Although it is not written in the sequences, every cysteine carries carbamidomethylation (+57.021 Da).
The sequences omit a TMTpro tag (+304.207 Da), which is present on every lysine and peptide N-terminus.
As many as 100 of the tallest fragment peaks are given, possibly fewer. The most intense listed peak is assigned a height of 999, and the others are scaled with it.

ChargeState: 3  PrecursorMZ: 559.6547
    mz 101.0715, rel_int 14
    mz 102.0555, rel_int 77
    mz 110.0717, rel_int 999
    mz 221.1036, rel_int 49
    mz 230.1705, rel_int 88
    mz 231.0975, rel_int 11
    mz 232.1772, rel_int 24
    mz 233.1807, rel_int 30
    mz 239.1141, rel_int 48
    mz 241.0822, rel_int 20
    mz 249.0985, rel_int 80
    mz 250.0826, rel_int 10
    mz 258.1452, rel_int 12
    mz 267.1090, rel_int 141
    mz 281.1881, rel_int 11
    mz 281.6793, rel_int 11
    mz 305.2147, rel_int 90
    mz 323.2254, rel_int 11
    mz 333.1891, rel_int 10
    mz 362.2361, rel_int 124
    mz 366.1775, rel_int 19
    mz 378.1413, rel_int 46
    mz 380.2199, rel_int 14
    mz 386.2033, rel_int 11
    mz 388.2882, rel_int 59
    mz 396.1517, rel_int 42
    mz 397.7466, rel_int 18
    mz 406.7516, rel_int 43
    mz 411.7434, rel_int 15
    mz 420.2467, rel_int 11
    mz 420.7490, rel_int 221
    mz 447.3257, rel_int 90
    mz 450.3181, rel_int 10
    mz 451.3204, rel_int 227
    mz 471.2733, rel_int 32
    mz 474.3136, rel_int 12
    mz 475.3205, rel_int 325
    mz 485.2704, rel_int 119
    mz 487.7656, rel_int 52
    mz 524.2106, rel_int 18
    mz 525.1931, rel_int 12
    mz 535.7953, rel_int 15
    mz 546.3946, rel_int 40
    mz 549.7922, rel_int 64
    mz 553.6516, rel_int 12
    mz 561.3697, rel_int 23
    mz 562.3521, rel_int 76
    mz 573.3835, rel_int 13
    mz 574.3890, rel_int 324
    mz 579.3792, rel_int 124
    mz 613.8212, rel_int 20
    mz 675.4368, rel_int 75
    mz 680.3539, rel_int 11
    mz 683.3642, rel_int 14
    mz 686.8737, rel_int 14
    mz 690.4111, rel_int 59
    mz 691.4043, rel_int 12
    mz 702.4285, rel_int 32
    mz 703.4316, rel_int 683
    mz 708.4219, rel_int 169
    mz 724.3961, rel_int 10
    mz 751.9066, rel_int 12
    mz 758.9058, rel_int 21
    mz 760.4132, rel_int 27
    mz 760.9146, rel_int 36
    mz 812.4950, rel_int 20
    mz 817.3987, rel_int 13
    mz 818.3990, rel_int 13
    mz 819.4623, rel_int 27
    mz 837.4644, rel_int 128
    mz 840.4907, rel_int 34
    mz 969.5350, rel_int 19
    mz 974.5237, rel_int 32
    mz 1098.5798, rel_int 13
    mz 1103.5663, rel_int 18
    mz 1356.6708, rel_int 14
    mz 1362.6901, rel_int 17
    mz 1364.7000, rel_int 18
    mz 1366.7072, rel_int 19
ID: GIVEHEEQK [99%]
Mods: only the fixed ones
Molecular formula: C61[13C]14H123N15[15N]4O23
Share of listed intensity explained: 85%
Protein: Splicing factor C9orf78 (C9orf78, Q9NZ63)
Protein's organism: Homo sapiens
Fragment ions:
ion	m/z
Imm-Q	101.0715
Imm-E	102.0555
Imm-H	110.0717
int(EH-CO)	239.1141
int(EH-H2O)	249.0985
int(EH)	267.1090
y2-NH3++	281.6793
tag ion	305.2147
b1	362.2361
int(VEH)	366.1775
int(EHE-H2O)	378.1413
int(EHE)	396.1517
b5-H2O++	411.7434
b5++	420.7490
a2	447.3257
y1	451.3204
b2	475.3205
b6++	485.2704
y5++	487.7656
int(HEEQ)	524.2106
int(EHEE)	525.1931
a3	546.3946
b7++	549.7922
p-H2O+++	553.6516
y2-H2O	561.3697
y2-NH3	562.3521
b3	574.3890
y2	579.3792
b8++	613.8212
a4	675.4368
y3-H2O	690.4111
b4	703.4316
y3	708.4219
a5	812.4950
y4	837.4644
b5	840.4907
b6	969.5350
y5	974.5237
b7	1098.5798
y6	1103.5663

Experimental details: Sample details: organism: Homo sapiens; influenza A virus; strain: A549; material: cells; fraction: F13. Protease used: trypsin. Fragmentation was carried out by HCD.